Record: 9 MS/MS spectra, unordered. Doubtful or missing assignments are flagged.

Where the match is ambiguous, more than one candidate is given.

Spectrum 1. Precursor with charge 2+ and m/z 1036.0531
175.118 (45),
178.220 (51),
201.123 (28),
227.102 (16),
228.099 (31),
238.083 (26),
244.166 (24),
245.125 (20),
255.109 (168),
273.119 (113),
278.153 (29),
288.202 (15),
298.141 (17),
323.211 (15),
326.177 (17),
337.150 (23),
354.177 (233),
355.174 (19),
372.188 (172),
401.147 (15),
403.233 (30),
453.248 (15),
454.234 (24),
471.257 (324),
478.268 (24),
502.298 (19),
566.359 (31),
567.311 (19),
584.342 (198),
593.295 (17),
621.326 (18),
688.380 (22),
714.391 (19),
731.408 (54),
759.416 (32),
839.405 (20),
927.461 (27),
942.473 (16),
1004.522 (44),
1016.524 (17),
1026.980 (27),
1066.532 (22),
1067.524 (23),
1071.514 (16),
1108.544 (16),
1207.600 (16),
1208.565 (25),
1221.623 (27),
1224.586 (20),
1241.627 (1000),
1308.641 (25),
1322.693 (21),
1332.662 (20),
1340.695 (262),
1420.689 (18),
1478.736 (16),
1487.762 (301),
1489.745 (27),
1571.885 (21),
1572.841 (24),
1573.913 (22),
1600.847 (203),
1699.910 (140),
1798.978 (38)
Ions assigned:
  175.118 y(1)
  201.123 TV internal
  245.125 a(2)
  255.109 b(2)-H2O
  273.119 b(2)
  354.177 b(3)-H2O
  372.188 b(3)
  403.233 y(3)
  453.248 b(4)-H2O
  454.234 b(4)-NH3
  471.257 b(4)
  502.298 y(4)
  567.311 b(5)-NH3
  584.342 b(5)
  688.380 y(5)
  731.408 b(6)
  759.416 y(6)
  1016.524 y(8)
  1241.627 y(10)
  1322.693 y(11)-H2O
  1340.695 y(11)
  1487.762 y(12)
  1600.847 y(13)
  1699.910 y(14)
  1798.978 y(15)
Proposed peptide: [Carbamidomethyl]-NTVVLFVPQQEAWVVER (70%) or something unlisted (30%)
Neutral mass: 2070.092 Da

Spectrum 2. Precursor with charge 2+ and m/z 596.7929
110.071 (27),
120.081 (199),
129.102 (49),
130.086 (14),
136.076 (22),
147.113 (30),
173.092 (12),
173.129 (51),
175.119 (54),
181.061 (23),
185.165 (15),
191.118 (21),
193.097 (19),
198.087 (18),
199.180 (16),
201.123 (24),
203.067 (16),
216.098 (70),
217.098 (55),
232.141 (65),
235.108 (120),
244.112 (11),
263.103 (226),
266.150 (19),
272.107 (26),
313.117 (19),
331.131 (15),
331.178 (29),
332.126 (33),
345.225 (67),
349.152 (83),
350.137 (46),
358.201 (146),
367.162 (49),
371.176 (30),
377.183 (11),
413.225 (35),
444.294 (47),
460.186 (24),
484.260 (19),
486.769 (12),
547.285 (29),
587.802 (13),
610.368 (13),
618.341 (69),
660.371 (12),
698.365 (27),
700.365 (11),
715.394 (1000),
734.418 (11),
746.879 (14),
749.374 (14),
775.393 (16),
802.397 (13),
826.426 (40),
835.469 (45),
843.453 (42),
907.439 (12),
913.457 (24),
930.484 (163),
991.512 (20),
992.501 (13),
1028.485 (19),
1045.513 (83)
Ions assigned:
  120.081 immonium F
  175.119 y(1)
  198.087 SQ-H2O internal
  203.067 DS internal
  216.098 SQ internal
  232.141 y(2)
  235.108 a(2)
  244.112 PC[Propionamide]-CO internal
  263.103 b(2)
  272.107 PC[Propionamide] internal
  332.126 b(3)-H2O
  345.225 y(3)
  350.137 b(3)
  358.201 y(6)²⁺
  371.176 PC[Propionamide]V internal
  444.294 y(4)
  460.186 b(4)-H2O
  484.260 PC[Propionamide]VL internal
  618.341 y(5)
  698.365 y(6)-NH3
  715.394 y(6)
  826.426 y(7)-NH3
  843.453 y(7)
  913.457 y(8)-NH3
  930.484 y(8)
  1028.485 y(9)-NH3
  1045.513 y(9)
Proposed peptide: FDSQPC[Propionamide]VLGR (90%)
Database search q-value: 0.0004; From protein: Butyrophilin subfamily 2 member A1 (BTN2A1, Q7KYR7); Organism: Homo sapiens; Neutral mass: 1191.571 Da

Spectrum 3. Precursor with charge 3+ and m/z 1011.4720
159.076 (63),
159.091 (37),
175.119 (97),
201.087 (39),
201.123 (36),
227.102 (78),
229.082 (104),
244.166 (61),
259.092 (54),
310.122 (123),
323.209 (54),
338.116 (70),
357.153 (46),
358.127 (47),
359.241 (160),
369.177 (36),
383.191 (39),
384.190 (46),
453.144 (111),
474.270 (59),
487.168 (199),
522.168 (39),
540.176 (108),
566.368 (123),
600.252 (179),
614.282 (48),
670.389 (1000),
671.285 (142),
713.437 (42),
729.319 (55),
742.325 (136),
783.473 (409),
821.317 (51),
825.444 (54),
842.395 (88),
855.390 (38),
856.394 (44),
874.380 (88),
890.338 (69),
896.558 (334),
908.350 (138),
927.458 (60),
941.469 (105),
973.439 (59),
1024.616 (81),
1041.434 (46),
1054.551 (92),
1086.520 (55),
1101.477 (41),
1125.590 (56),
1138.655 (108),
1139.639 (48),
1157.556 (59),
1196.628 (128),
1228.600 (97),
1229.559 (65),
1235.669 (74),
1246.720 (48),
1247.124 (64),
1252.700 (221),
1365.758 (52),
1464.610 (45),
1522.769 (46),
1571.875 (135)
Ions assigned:
  175.119 y(1)
  201.123 SI internal
  227.102 PE internal
  310.122 a(2)
  338.116 b(2)
  357.153 NNQ internal
  359.241 y(3)
  369.177 SPPS internal
  383.191 PVDA internal
  453.144 b(3)
  474.270 y(4)
  522.168 b(4)-H2O
  540.176 b(4)
  670.389 y(6)
  783.473 y(7)
  821.317 b(7)
  890.338 b(8)-H2O
  896.558 y(8)
  908.350 b(8)
  1024.616 y(9)
  1138.655 y(10)
  1235.669 y(11)-NH3
  1247.124 y(23)²⁺
  1252.700 y(11)
Proposed peptide: C[Propionamide]YDSPPSSPEMNNSSINNQLLPVDAIR (75%) or something unlisted (25%)
Neutral mass: 3031.394 Da

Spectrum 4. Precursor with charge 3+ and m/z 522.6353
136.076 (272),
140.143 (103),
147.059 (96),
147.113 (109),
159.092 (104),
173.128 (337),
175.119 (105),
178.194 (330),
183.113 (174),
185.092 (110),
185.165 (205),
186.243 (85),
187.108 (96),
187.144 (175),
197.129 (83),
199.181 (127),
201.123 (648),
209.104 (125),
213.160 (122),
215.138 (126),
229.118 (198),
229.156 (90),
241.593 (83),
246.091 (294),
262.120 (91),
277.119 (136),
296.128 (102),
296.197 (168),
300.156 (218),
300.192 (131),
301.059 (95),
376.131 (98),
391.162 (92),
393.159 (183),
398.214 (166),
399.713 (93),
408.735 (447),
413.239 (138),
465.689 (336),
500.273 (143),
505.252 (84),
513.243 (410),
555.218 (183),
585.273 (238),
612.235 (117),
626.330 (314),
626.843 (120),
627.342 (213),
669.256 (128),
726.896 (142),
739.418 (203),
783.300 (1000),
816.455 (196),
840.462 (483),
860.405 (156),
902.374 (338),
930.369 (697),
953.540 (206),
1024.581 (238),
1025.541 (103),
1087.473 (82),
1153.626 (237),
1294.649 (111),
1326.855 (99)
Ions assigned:
  147.113 y(1)
  173.128 a(2)
  183.113 b(2)-H2O
  201.123 b(2)
  296.197 b(3)-H2O
  300.156 VEA internal
  300.192 SIV internal
  398.214 y(3)
  413.239 IVEA internal
  513.243 y(4)
  626.330 y(5)
  626.843 y(11)²⁺
  726.896 y(13)²⁺
  739.418 y(6)
  840.462 y(7)
  953.540 y(8)
  1024.581 y(9)
  1153.626 y(10)
Proposed peptide: ISIVEALTLLN[Deamidated]NHK (95%)
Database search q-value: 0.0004; From protein: NADH dehydrogenase [ubiquinone] 1 alpha subcomplex assembly factor 4 (NDUFAF4, Q9P032); Organism: Homo sapiens; Neutral mass: 1564.884 Da

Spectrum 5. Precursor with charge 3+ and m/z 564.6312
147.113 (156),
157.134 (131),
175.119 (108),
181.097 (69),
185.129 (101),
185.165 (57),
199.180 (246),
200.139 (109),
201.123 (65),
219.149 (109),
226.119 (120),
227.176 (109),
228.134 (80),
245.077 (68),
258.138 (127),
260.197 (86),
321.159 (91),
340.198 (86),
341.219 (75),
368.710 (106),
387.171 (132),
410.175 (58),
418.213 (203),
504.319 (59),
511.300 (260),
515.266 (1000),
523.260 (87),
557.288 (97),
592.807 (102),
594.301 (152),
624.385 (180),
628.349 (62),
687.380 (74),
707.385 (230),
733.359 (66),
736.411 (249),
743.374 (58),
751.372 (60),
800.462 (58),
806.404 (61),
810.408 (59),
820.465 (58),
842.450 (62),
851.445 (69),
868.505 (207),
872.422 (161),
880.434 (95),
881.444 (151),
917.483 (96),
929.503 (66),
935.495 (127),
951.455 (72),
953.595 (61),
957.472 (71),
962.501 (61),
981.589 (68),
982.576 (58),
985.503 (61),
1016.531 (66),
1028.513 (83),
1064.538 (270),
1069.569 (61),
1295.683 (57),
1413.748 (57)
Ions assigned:
  147.113 y(1)
  157.134 a(2)
  185.129 b(2)
  199.180 II-CO internal
  200.139 NI-CO internal
  227.176 II internal
  228.134 NI internal
  245.077 DE internal
  258.138 y(4)²⁺
  321.159 y(2)
  341.219 NII internal
  418.213 y(3)
  515.266 y(4)
  594.301 b(6)
  628.349 y(5)
  707.385 b(7)
  820.465 b(8)
  872.422 y(7)
  917.483 b(9)-H2O
  935.495 b(9)
  985.503 y(8)
  1064.538 b(10)
Proposed peptide: IATGHNIIDELPPC[Propionamide]K (90%)
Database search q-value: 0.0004; From protein: Synaptophysin-like protein 1 (SYPL1, Q16563); Organism: Homo sapiens; Neutral mass: 1690.872 Da

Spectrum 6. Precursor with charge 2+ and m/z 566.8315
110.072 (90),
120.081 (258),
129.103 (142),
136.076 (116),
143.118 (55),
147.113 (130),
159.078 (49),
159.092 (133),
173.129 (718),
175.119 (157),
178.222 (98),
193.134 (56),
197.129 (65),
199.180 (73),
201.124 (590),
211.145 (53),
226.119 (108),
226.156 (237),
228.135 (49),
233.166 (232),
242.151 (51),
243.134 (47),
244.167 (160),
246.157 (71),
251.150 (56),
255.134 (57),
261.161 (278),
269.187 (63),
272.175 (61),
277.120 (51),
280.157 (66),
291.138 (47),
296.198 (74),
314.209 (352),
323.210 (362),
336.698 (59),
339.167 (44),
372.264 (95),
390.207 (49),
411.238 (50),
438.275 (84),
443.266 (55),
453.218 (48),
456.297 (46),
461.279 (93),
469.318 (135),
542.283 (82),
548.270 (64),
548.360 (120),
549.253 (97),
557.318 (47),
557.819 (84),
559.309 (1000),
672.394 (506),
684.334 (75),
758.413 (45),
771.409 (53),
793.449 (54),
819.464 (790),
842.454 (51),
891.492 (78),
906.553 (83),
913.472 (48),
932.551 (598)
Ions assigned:
  120.081 immonium F
  173.129 a(2)
  175.119 y(1)
  201.124 b(2)
  211.145 LP internal
  233.166 LF-CO internal
  261.161 LF internal
  280.157 y(4)²⁺
  296.198 b(3)-H2O
  314.209 b(3)
  336.698 y(5)²⁺
  443.266 b(4)-H2O
  461.279 b(4)
  542.283 y(4)-NH3
  557.819 precursor-H2O²⁺
  559.309 y(4)
  672.394 y(5)
  819.464 y(6)
  932.551 y(7)
Proposed peptide: SILFLPC[Propionamide]LR (70%) or something unlisted (30%)
Neutral mass: 1131.648 Da

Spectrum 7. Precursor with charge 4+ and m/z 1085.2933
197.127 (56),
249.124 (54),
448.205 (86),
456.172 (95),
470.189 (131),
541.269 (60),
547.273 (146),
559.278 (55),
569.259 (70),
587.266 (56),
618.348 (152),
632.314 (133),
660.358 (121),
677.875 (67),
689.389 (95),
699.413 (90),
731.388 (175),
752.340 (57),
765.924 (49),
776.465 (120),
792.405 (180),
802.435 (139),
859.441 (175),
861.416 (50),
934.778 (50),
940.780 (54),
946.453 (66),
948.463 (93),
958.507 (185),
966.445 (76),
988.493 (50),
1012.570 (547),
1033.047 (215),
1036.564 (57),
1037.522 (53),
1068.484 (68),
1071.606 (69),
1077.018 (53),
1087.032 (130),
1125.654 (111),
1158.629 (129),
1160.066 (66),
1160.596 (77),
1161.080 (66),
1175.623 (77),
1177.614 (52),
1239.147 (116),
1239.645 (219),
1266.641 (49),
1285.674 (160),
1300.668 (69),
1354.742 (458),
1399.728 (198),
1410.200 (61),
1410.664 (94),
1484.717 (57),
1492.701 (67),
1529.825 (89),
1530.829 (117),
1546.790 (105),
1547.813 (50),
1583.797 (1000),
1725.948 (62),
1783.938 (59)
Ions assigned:
  632.314 y(6)
  677.875 y(13)²⁺
  731.388 y(7)
  859.441 y(8)
  946.453 b(26)³⁺
  958.507 y(9)
  1071.606 y(10)
  1087.032 b(19)²⁺
  1158.629 y(11)
  1300.668 y(26)-NH3²⁺
  1354.742 y(13)
  1410.664 b(26)-NH3²⁺
  1492.701 b(27)²⁺
Proposed peptide: QYTLEEFLDKN[Deamidated]DHSLAPAVFAASSNSFPVSIVQVNSAGQR (25%) or QYTLEEFLDKNDHSLAPAVFAASSNSFPVSIVQVNSAGQR at M+1 (15%) or Q[Deamidated]YTLEEFLDKNDHSLAPAVFAASSNSFPVSIVQVNSAGQR (15%) or something unlisted (45%)
A deamidated peptide is hard to tell from a heavier isotope of the unmodified one.
Neutral mass: 4337.144 Da

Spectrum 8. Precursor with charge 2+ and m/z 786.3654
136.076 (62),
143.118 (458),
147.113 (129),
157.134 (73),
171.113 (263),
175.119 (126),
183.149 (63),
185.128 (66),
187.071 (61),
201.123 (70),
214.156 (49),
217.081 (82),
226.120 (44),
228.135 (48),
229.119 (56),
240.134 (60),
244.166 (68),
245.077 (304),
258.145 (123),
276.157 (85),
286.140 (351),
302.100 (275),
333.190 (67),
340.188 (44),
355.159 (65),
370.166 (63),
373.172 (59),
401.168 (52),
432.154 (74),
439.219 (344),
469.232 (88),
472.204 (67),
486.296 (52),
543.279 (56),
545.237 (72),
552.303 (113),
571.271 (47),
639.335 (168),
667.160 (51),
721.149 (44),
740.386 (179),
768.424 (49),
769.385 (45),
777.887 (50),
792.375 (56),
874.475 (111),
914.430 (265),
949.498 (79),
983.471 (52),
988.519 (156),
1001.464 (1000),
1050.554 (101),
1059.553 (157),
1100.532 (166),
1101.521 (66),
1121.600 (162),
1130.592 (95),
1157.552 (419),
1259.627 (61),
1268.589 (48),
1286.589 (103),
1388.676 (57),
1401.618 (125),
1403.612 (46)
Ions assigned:
  136.076 immonium Y
  143.118 a(2)
  147.113 y(1)
  171.113 b(2)
  187.071 EG internal
  201.123 SI internal
  217.081 DE-CO internal
  229.119 LD internal
  245.077 DE internal
  258.145 a(3)
  276.157 y(2)
  286.140 b(3)
  302.100 DEG internal
  373.172 EGVS internal
  401.168 DEGV internal
  439.219 y(3)
  472.204 b(5)
  543.279 a(6)
  552.303 y(4)
  571.271 b(6)
  639.335 y(5)
  740.386 y(6)
  914.430 y(7)
  1001.464 y(8)
  1100.532 y(9)
  1157.552 y(10)
  1268.589 y(11)-H2O
  1286.589 y(11)
  1401.618 y(12)
Proposed peptide: GLDEGVSC[Propionamide]TSIYEK (90%)
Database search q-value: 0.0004; From protein: Polyamine-transporting ATPase 13A3 (ATP13A3, Q9H7F0); Organism: Homo sapiens; Neutral mass: 1570.716 Da

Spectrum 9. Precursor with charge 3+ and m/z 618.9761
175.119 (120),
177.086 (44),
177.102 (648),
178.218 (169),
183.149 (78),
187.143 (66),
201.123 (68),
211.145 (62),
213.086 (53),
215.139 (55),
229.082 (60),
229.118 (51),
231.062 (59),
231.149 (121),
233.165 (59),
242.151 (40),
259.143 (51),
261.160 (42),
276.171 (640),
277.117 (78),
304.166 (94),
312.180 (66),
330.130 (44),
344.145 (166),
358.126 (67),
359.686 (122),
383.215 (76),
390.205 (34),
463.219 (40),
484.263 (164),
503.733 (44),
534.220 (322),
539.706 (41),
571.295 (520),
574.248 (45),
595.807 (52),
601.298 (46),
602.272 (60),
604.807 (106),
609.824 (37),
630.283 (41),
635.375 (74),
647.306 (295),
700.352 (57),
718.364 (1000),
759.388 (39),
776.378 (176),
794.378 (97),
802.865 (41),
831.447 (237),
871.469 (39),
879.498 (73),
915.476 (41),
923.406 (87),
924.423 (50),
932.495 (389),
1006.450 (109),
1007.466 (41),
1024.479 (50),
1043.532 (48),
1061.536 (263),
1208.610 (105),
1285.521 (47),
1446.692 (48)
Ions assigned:
  175.119 y(1)
  177.102 a(1)
  187.143 TI-CO internal
  201.123 DL-CO internal
  215.139 TI internal
  229.118 DL internal
  231.062 DD internal
  233.165 LF-CO internal
  261.160 LF internal
  276.171 a(2)
  277.117 FE internal
  304.166 b(2)
  312.180 y(2)
  330.130 VDD internal
  344.145 DDL internal
  359.686 y(6)²⁺
  383.215 y(3)
  390.205 LFE internal
  484.263 y(4)
  534.220 b(4)
  571.295 y(5)
  595.807 y(10)-H2O²⁺
  604.807 y(10)²⁺
  647.306 b(5)
  700.352 y(6)-H2O
  718.364 y(6)
  776.378 y(13)²⁺
  794.378 b(6)
  831.447 y(7)
  915.476 y(8)-NH3
  923.406 b(7)
  932.495 y(8)
  1006.450 b(8)-H2O
  1043.532 y(9)-H2O
  1061.536 y(9)
  1208.610 y(10)
Proposed peptide: [Carbamidomethyl]-FVDDLFETIFSTAHR (70%) or something unlisted (30%)
Neutral mass: 1853.906 Da

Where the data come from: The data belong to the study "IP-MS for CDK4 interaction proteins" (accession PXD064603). This one is from Homo sapiens. Flag immunoprecipitation-mass spectrometry was used to find proteins that interact with CDK4, seeking deubiquitinases that control CDK4 stability. HEK-293T cells were transfected with Flag-tagged CDK4 or an empty Flag vector and the anti-Flag pull-downs were compared. Experimental condition: strain: HEK-293T; material: cells; genotype: Flag empty vector; treatment: anti-Flag immunoprecipitation; time: 48 h after transfection; extract: Flag M2-agarose pull-down, SDS-PAGE. Digested with trypsin. Which instrument and fragmentation? Orbitrap Fusion Lumos and HCD.